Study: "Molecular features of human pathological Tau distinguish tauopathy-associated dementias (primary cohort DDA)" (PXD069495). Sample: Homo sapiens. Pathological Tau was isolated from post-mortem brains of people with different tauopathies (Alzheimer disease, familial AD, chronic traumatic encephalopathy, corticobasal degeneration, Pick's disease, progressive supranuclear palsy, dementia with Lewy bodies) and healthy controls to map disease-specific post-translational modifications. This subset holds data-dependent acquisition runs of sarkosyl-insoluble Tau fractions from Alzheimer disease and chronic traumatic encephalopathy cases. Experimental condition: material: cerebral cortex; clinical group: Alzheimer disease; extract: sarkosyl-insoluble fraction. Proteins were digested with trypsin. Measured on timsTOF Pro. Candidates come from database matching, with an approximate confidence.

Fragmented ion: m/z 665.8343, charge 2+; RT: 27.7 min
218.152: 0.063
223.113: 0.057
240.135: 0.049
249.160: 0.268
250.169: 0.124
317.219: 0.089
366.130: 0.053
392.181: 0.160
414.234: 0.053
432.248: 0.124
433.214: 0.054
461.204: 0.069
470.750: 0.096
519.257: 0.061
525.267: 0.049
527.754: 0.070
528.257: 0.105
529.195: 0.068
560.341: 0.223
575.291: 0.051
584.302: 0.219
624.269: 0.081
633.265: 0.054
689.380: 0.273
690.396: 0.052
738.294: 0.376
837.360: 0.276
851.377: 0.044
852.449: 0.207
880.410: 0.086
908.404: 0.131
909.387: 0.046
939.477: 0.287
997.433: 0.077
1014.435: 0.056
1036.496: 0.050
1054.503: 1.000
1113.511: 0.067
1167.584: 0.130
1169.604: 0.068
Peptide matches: {"YIDSYEKDVAK": 0.99}
Chemical formula: C60H91N13O21
Calculated monoisotopic mass: 1329.6452 Da
Cleavages seen: 9 of 10
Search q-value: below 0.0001
Species: Homo sapiens
Precursor neutral mass: 1329.654 Da
Termini: one end was not made by the enzyme
Explained peaks:
218.152: y2
317.219: y3
432.248: y4
560.341: y5
689.380: y6
852.449: y7
939.477: y8
1054.503: y9
527.754: y9++
1167.584: y10
584.302: y10++
392.181: b3
1014.435: b8
1113.511: b9
414.234: y4-H2O
1036.496: y9-H2O
575.291: y10-H2O++
461.204: b4-H2O
624.269: b5-H2O
997.433: b8-NH3
249.160: a2
366.130: internal DSY